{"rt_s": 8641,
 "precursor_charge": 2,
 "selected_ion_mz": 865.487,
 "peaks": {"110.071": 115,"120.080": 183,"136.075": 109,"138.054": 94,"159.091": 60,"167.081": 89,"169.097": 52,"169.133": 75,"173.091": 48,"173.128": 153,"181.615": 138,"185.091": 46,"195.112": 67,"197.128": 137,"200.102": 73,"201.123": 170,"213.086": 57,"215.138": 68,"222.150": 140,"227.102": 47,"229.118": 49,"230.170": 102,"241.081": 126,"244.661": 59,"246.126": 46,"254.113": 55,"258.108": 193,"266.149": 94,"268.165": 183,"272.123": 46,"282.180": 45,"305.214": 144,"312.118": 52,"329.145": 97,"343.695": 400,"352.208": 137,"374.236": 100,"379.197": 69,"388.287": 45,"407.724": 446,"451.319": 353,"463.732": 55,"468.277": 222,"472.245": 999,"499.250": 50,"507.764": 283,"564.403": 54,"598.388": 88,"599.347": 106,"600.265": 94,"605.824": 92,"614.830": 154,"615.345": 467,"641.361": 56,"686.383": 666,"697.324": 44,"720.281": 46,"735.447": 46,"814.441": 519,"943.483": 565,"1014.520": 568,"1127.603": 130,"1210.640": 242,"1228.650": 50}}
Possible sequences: {"(tmtpro)-YFAQEALTVLSLA": "99%"}
PTMs: a TMTpro tag on the N-terminus | Elemental formula: C75[13C]7H129N15[15N]2O23 | Calculated monoisotopic mass: 1728.9623 Da | Backbone bonds with an ion: 8 of 12 | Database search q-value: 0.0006 | Protein's organism: Homo sapiens | Order not shown by the fragments: V9-A13
Annotation: 120.080 imm(F), 136.075 imm(Y), 305.214 cleaved tag, 329.145 internal-AQE, 468.277 b1, 615.345 b2, 686.383 b3, 814.441 b4, 943.483 b5, 1014.520 b6, 1127.603 b7, 1210.640 b8-H2O, 1228.650 b8

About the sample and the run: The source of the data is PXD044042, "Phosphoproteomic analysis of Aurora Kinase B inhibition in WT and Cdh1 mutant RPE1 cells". Origin (species): Homo sapiens. Sample conditions: strain: RPE1; material: cells; tmt mix: wild type and Cdh1 mutant, barasertib and untreated. Cleaved with trypsin. Fragmentation by HCD; spectra measured on Orbitrap Eclipse.